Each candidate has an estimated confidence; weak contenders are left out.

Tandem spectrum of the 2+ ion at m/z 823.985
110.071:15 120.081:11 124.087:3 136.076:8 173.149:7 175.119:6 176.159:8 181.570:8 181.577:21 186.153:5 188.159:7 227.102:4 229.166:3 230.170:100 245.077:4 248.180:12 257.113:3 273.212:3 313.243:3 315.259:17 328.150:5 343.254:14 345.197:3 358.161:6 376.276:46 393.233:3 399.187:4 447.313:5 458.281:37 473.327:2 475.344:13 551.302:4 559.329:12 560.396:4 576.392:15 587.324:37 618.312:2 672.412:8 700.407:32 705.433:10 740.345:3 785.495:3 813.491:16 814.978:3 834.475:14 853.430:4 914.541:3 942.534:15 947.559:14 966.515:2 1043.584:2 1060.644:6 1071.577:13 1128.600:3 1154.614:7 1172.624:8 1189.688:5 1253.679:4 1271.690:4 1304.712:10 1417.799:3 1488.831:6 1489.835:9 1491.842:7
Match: [TMT6plex]-IDELIEETVK[TMT6plex] (prob. 99%)
Modified residues: a TMT 6/10/11-plex tag on the N-terminus and a TMT 6/10/11-plex tag on K10
Theoretical neutral mass: 1645.9544 Da
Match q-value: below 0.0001
Protein's organism: Mus musculus
Neutral mass: 1645.955 Da
Residues whose order the peaks leave open: none
Peak annotations: 230.170 = intact tag, 376.276 = y1, 458.281 = b2, 587.324 = b3, 700.407 = b4, 315.259 = a1, 813.491 = b5, 942.534 = b6, 576.392 = y3, 343.254 = b1, 834.475 = y5, 947.559 = y6, 475.344 = y2, 1071.577 = b7, 559.329 = a3, 705.433 = y4, 1304.712 = y9, 1172.624 = b8, 672.412 = a4, 1154.614 = b8-18, 1060.644 = y7, 358.161 = int. DEL, 1189.688 = y8, 245.077 = int. DE, 1253.679 = b9-18, 1271.690 = b9, 814.978 = precursor-18^2+, 785.495 = a5, 914.541 = a6, 1043.584 = a7

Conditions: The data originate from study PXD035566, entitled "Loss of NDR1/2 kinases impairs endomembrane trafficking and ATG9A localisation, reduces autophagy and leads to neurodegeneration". Biological source: Mus musculus. Cleaved with trypsin. The spectra come from Orbitrap Eclipse, and fragmentation was by HCD.